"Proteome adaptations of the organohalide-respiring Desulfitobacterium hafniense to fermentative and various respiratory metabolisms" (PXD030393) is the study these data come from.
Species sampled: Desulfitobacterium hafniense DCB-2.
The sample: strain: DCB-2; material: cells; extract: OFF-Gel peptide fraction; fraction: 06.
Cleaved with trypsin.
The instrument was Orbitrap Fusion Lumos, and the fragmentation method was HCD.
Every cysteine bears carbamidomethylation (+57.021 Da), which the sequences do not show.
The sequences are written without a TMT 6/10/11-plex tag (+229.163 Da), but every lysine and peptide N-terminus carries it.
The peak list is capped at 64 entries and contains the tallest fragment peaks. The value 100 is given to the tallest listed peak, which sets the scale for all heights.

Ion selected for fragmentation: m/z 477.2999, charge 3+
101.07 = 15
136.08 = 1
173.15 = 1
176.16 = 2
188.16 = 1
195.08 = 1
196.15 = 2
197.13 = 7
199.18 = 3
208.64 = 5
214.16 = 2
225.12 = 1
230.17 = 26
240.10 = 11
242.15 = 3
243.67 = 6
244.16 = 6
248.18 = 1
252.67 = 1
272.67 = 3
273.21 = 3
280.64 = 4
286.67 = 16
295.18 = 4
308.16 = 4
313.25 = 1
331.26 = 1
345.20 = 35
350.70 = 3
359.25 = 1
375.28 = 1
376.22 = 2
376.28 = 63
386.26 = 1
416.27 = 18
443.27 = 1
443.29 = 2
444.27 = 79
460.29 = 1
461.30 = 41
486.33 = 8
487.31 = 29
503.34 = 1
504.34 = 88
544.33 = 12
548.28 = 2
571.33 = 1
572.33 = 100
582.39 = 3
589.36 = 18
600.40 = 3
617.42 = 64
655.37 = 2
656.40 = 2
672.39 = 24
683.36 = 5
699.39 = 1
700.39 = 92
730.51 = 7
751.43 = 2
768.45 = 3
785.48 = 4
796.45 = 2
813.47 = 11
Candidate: DVQQILQK [99%]
Mods: only the fixed ones | Calculated mass: 1428.8706 Da | Explained intensity: 81% | Cleavages seen: 7 of 7 | Protein: ATP synthase subunit beta (atpD, B8FZ34) | Species: Desulfitobacterium hafniense | Observed mass: 1428.878 Da | Order taken from the database: none
Matched peaks:
101.07 = 15 = imm Q
136.08 = 1 = none
173.15 = 1 = none
176.16 = 2 = none
188.16 = 1 = none
195.08 = 1 = none
196.15 = 2 = none
197.13 = 7 = none
199.18 = 3 = none
208.64 = 5 = none
214.16 = 2 = int(QI-CO)
225.12 = 1 = none
230.17 = 26 = intact tag
240.10 = 11 = none
242.15 = 3 = int(QI)
243.67 = 6 = none
244.16 = 6 = y2-NH3^2
248.18 = 1 = none
252.67 = 1 = y2^2
272.67 = 3 = none
273.21 = 3 = none
280.64 = 4 = none
286.67 = 16 = none
295.18 = 4 = none
308.16 = 4 = none
313.25 = 1 = none
331.26 = 1 = none
345.20 = 35 = b1
350.70 = 3 = none
359.25 = 1 = y1-NH3
375.28 = 1 = none
376.22 = 2 = none
376.28 = 63 = y1
386.26 = 1 = none
416.27 = 18 = a2
443.27 = 1 = none
443.29 = 2 = none
444.27 = 79 = b2
460.29 = 1 = none
461.30 = 41 = none
486.33 = 8 = y2-H2O
487.31 = 29 = y2-NH3
503.34 = 1 = none
504.34 = 88 = y2
544.33 = 12 = a3
548.28 = 2 = none
571.33 = 1 = none
572.33 = 100 = b3
582.39 = 3 = none
589.36 = 18 = none
600.40 = 3 = y3-NH3
617.42 = 64 = y3
655.37 = 2 = none
656.40 = 2 = none
672.39 = 24 = a4
683.36 = 5 = b4-NH3
699.39 = 1 = none
700.39 = 92 = b4
730.51 = 7 = y4
751.43 = 2 = none
768.45 = 3 = none
785.48 = 4 = a5
796.45 = 2 = b5-NH3
813.47 = 11 = b5